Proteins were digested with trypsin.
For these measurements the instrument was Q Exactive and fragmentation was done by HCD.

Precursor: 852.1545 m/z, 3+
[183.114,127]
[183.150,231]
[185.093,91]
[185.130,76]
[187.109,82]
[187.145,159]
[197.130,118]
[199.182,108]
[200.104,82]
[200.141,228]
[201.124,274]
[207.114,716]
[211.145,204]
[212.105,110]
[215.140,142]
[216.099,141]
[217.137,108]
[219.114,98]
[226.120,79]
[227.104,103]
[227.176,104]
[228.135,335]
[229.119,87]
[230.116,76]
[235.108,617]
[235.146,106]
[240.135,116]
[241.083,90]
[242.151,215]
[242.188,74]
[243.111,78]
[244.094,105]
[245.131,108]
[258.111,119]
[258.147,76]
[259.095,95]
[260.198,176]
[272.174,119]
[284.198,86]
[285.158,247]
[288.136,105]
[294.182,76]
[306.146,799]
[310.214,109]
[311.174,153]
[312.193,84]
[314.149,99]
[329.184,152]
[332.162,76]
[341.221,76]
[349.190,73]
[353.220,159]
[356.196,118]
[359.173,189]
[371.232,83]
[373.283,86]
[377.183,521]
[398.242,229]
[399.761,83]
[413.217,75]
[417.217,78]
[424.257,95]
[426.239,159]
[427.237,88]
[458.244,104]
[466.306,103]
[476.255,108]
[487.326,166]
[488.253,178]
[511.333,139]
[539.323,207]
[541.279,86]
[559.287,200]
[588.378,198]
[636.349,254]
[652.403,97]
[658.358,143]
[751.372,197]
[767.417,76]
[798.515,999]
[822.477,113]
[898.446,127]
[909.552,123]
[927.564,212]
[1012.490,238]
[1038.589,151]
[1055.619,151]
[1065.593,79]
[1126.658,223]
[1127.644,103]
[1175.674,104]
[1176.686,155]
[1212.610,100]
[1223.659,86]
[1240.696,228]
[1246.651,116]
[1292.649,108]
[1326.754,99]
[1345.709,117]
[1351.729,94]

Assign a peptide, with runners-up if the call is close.
#1 SFAAVSLLGLNLQNAQEPLTNILK - confident

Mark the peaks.
ion	m/z
y2	260.20
y3	373.28
y3 2+	187.15
y4	487.33
y5	588.38
y7	798.52
y7 2+	399.76
y8	927.56
y9	1055.62
y10	1126.66
y11	1240.70
b2	235.11
b3	306.15
b4	377.18
b5	476.26
y2-H2O	242.19
y8-H2O	909.55
y9-NH3	1038.59
y11-NH3	1223.66
y12-NH3	1351.73
b3-H2O	288.14
b4-H2O	359.17
b5-H2O	458.24
b7-H2O	658.36
a2	207.11
a4	349.19
internal SL-H2O	183.11
internal PL-CO	183.15
internal VS	187.11
internal LT-H2O	197.13
internal LL-CO	199.18
internal AQ	200.10
internal LN-CO	200.14
internal SL	201.12
internal PL	211.15
internal LT	215.14
internal TN	216.10
internal FA	219.11
internal EP	227.10
internal LL	227.18
internal LN	228.14
internal QE-CO	230.12
internal AVS-H2O	240.14
internal LQ	242.15
internal QN	243.11
internal QE	258.11
internal AVS	258.15
internal LLG	284.20
internal GLN	285.16
internal PLT-H2O	294.18
internal LTN-H2O	311.17
internal PLT	312.19
internal QNA	314.15
internal LTN	329.18
internal LNL	341.22
internal NLQ	356.20
internal AVSL	371.23
internal LGLN	398.24
internal PLTN	426.24
internal PLTNI	539.32
internal PLTNIL	652.40

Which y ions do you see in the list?
y2, y3, y4, y5, y7, y8, y9, y10 and y11.

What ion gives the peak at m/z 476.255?
The ion observed at m/z 476.255 is b5. It represents the first 5 residues (SFAAV), charge 1+.

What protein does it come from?
Uncharacterized protein (glpQ_2, A0A2C9CDT9, Kuenenia stuttgartiensis), residues 66 to 89 (shared; other genes: 1).